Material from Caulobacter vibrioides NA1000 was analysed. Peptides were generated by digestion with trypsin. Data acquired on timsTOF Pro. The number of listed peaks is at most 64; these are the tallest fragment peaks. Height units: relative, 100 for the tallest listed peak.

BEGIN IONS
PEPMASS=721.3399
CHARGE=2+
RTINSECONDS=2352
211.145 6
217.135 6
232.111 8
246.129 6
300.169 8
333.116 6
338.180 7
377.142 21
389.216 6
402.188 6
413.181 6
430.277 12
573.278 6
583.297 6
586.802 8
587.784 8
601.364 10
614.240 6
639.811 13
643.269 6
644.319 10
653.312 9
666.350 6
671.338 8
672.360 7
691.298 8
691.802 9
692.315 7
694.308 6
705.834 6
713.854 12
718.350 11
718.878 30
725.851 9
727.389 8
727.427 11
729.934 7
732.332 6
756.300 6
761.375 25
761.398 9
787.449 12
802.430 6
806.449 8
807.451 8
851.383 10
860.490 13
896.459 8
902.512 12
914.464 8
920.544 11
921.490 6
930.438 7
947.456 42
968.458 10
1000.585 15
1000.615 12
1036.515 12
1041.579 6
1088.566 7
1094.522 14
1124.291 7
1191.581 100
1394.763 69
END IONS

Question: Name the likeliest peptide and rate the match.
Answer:
1. YSPFWDTDIAAR	99%

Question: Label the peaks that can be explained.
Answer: y3-NH3 = 300.169, y4 = 430.277, y10-NH3^2 = 587.784, y11^2 = 639.811, y7 = 761.375, y8-NH3 = 930.438, y8 = 947.456, y9 = 1094.522, y10 = 1191.581

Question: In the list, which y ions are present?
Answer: y4, y7, y8, y9, y10 and y11.